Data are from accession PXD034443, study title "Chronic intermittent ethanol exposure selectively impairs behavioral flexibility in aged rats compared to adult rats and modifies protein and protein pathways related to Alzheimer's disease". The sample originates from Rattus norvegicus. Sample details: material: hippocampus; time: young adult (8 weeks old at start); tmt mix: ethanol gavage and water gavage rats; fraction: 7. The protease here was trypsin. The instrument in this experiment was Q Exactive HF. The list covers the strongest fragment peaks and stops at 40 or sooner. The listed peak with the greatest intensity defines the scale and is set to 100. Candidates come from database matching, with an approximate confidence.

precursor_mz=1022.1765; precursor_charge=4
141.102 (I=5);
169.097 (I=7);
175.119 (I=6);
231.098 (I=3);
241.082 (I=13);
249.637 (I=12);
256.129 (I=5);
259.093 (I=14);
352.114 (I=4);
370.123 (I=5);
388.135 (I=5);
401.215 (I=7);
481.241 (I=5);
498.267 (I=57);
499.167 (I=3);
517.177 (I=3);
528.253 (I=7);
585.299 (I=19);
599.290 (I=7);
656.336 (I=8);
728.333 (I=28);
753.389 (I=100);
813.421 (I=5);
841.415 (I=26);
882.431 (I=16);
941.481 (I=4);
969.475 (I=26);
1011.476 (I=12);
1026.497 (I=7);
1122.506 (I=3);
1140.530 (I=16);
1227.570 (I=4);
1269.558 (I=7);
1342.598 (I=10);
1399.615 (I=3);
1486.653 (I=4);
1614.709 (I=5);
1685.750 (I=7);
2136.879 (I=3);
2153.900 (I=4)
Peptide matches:
#1 RQQDAEIQGNSDGSQAGEDNAEEEEEEEEEPASPPER	secure
Modified residues: none
Formula: C160H245N49O77
Calculated mass: 4084.6762 Da
Error: +0.2 ppm
Share of listed intensity explained: 98%
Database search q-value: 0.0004
Stretches of unproven order: R1-D4, G17-E26, P35-E36
Fragment annotation:
753.389	y7
498.267	y4
728.333	b6
969.475	b8
841.415	b7
585.299	y5
1140.530	b10
882.431	y8
259.093	int EE
241.082	int EE-H2O
249.637	y4++
1011.476	y9
1342.598	b12
656.336	y6
528.253	b4
1685.750	b16
401.215	y3
169.097	int PA
1026.497	b9
1269.558	y11
599.290	b5
175.119	y1
1614.709	b15
388.135	int EEE
141.102	int PA-CO
481.241	y4-NH3
813.421	a7
370.123	int EEE-H2O
256.129	int PAS
2153.900	b21-H2O
941.481	a8
1227.570	b11
1486.653	b14
231.098	int EE-CO
517.177	int EEEE
1122.506	y10-H2O
1399.615	b13